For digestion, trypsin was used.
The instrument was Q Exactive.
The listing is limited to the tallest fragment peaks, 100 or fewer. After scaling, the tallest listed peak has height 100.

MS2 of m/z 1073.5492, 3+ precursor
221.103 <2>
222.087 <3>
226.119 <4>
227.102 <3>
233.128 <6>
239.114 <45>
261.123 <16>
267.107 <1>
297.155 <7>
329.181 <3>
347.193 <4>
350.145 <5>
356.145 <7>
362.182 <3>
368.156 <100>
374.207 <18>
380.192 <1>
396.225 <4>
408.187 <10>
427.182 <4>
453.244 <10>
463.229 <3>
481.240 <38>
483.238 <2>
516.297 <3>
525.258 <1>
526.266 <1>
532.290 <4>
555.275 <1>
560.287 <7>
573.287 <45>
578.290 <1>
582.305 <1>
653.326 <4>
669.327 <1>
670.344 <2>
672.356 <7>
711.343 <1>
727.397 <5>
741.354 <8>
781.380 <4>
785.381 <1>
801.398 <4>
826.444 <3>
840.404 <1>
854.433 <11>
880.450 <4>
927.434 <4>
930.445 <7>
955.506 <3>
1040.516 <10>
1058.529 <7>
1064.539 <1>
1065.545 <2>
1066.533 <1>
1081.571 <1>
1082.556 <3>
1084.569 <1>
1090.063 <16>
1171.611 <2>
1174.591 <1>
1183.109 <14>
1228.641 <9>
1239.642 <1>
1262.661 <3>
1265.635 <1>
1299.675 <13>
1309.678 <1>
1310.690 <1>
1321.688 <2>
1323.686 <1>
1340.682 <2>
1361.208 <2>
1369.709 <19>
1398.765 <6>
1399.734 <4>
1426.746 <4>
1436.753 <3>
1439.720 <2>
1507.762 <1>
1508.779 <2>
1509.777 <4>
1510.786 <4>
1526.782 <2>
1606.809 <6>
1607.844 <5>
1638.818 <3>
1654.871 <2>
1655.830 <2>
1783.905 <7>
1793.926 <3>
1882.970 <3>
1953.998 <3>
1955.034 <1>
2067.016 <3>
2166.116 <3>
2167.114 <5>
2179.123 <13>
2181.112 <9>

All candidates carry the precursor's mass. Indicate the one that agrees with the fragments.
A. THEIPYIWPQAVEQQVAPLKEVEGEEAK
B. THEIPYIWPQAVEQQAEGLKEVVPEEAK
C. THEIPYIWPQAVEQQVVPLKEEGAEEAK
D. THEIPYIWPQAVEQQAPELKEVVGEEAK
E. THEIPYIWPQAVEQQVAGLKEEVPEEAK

THEIPYIWPQAVEQQVAGLKEEVPEEAK, choice E. Series b and y, matched ions: 23 for A, 24 for B, 23 for C, 21 for D and 30 for E.

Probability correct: 0.99
Ion assignments: {"y3": 347.193, "y5": 573.287, "y6": 672.356, "y7": 801.398, "y8": 930.445, "y9": 1058.529, "y10": 1171.611, "y11": 1228.641, "y12": 1299.675, "y13": 1398.765, "y14": 1526.782, "y15": 1654.871, "y16": 1783.905, "y17": 1882.970, "y18": 1953.998, "y20": 2179.123, "y20²⁺": 1090.063, "y21²⁺": 1183.109, "y22²⁺": 1239.642, "y24²⁺": 1369.709, "b2": 239.114, "b3": 368.156, "b4": 481.240, "b5": 578.290, "b6": 741.354, "b7": 854.433, "b8": 1040.516, "b10": 1265.635, "b23²⁺": 1323.686, "b25²⁺": 1436.753, "y3-H2O": 329.181, "y5-H2O": 555.275, "y14-H2O": 1508.779, "y14-NH3": 1509.777, "y20-NH3²⁺": 1081.571, "y21-NH3²⁺": 1174.591, "y24-NH3²⁺": 1361.208, "b2-H2O": 221.103, "b3-H2O": 350.145, "b4-H2O": 463.229, "b5-H2O": 560.287, "b6-H2O²⁺": 362.182, "a4": 453.244, "a7": 826.444, "PQ internal": 226.119, "PE internal": 227.102, "PY-CO internal": 233.128, "PY internal": 261.123, "HE internal": 267.107, "PQA internal": 297.155, "PEE internal": 356.145, "IPY internal": 374.207, "HEI internal": 380.192, "PQAV internal": 396.225, "PEEA internal": 427.182, "PQAVEQ internal": 653.326, "y14-NH3 13C": 1510.786}